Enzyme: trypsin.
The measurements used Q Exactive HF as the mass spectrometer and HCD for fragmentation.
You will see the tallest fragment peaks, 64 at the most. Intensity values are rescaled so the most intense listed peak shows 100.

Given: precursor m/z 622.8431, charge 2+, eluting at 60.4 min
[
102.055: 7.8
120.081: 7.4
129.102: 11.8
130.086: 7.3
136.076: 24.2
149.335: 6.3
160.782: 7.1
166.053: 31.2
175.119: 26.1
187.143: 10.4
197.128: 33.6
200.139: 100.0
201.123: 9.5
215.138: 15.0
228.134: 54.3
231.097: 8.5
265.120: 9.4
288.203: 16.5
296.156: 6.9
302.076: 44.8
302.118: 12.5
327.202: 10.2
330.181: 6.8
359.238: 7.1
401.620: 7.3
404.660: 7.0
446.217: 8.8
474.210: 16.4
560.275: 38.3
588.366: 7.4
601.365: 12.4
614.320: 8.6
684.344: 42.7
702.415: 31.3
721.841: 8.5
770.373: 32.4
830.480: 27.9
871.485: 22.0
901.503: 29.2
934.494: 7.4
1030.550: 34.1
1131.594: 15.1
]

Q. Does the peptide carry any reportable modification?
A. No modification to report.

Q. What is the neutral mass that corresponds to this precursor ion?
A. 1243.672 Da, calculated as (m/z − 1.00728) × 2.

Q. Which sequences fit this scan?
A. LTEAQTEIALR, probability 99%

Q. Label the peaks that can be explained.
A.
102.055,imm E
175.119,y1
187.143,a2
197.128,b2-H2O
215.138,b2
288.203,y2
359.238,y3
601.365,y5
702.415,y6
830.480,y7
901.503,y8
1030.550,y9
1131.594,y10

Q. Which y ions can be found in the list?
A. y1, y2, y3, y5, y6, y7, y8, y9 and y10.

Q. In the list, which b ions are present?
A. b2.

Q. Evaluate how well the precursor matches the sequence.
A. The m/z calculates to 622.8459, so the error is -4.5 ppm.

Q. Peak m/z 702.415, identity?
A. The signal at m/z 702.415 is annotated y6: the last 6 residues (TEIALR), charge 1+.